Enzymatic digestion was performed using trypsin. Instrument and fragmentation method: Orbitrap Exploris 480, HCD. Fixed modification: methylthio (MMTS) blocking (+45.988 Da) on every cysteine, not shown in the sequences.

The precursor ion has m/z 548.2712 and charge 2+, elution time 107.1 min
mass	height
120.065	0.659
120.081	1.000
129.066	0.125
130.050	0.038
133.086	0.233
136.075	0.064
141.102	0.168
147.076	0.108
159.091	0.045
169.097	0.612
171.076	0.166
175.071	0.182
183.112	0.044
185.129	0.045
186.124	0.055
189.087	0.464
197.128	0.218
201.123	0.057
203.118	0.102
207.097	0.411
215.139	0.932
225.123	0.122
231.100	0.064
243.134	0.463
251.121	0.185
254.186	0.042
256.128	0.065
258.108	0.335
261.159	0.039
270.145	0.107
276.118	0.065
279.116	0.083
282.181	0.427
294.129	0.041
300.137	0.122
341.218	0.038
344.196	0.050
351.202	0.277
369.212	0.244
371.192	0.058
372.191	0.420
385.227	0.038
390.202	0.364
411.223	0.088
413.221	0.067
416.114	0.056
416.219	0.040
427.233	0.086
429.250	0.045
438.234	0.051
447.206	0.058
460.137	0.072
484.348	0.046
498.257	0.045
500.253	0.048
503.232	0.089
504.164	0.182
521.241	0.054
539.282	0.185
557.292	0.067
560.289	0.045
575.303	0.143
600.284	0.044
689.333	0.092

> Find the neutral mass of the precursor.
1094.528 Da = 2 × (m/z − 1.00728).

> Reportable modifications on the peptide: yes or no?
The answer is no.

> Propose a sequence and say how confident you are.
EIFMPALSST
Certainty: 99%

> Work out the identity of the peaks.
120.065 [y1]; 120.081 [Imm-F]; 141.102 [int(PA-CO)]; 147.076 [int(SS-CO)]; 169.097 [int(PA)]; 175.071 [int(SS)]; 183.112 [int(LS-H2O)]; 185.129 [int(AL)]; 189.087 [y2-H2O]; 201.123 [int(LS)]; 207.097 [y2]; 215.139 [a2]; 225.123 [b2-H2O]; 243.134 [b2]; 251.121 [int(FM-CO)]; 261.159 [int(IF)]; 276.118 [y3-H2O]; 279.116 [int(FM)]; 282.181 [int(PAL)]; 294.129 [y3]; 300.137 [int(MPA)]; 369.212 [int(PALS)]; 372.191 [b3-H2O]; 390.202 [b3]; 413.221 [int(MPAL)]; 447.206 [int(FMPA)]; 503.232 [b4-H2O]; 521.241 [b4]; 557.292 [y6-H2O]; 575.303 [y6]; 600.284 [b5-H2O]; 689.333 [b6]